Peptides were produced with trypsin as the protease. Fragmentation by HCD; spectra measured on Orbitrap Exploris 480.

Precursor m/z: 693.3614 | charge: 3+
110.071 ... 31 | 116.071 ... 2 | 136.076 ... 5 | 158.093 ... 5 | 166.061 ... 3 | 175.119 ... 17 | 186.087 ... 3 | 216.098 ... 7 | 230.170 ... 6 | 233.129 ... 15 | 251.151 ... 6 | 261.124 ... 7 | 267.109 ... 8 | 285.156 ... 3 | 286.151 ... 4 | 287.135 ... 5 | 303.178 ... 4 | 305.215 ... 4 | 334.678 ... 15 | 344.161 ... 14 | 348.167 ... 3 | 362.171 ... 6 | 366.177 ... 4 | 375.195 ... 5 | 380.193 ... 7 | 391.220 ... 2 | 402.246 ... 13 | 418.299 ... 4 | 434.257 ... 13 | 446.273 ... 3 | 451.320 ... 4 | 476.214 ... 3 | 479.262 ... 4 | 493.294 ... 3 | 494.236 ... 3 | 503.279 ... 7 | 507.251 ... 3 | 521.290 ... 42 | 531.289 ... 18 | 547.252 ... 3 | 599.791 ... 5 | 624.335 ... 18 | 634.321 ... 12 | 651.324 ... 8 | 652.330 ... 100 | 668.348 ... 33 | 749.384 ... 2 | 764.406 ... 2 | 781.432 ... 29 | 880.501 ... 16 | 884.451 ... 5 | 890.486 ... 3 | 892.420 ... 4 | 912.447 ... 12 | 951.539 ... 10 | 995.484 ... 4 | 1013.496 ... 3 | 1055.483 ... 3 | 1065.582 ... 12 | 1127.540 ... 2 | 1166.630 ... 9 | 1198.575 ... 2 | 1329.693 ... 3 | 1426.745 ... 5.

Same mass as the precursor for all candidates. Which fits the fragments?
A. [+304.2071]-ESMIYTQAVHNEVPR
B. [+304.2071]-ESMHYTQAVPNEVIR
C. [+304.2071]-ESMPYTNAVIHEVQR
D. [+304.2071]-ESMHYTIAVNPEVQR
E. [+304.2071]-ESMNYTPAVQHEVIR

C. b and y ions matched in the spectrum: 5 for A, 5 for B, 22 for C, 8 for D and 11 for E.

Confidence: confident
Peak labels: y1 at 175.119, y2 at 303.178, y3 at 402.246, y4 at 531.289, y5 at 668.348, y5^2+ at 334.678, y6 at 781.432, y6^2+ at 391.220, y7 at 880.501, y8 at 951.539, y9 at 1065.582, y10 at 1166.630, y11 at 1329.693, y12 at 1426.745, b1 at 434.257, b2 at 521.290, b3 at 652.330, b4 at 749.384, b5 at 912.447, b6 at 1013.496, b7 at 1127.540, b8 at 1198.575, y1-NH3 at 158.093, y2-NH3 at 286.151, y5-NH3 at 651.324, y6-NH3 at 764.406, b2-H2O at 503.279, b3-H2O at 634.321, b6-H2O at 995.484, a2 at 493.294, a3 at 624.335, a5 at 884.451, int(NA) at 186.087, int(TN) at 216.098, int(PY-CO) at 233.129, int(IH) at 251.151, int(PY) at 261.124, int(HE) at 267.109, int(NAV) at 285.156, int(TNA) at 287.135, int(PYT-H2O) at 344.161, int(HEV-H2O) at 348.167, int(PYT) at 362.171, int(HEV) at 366.177, int(IHE) at 380.193, int(PYTN) at 476.214, int(VIHE) at 479.262, int(HEVQ) at 494.236, int(PYTNA) at 547.252, immonium H at 110.071, immonium Y at 136.076, tag ion at 305.215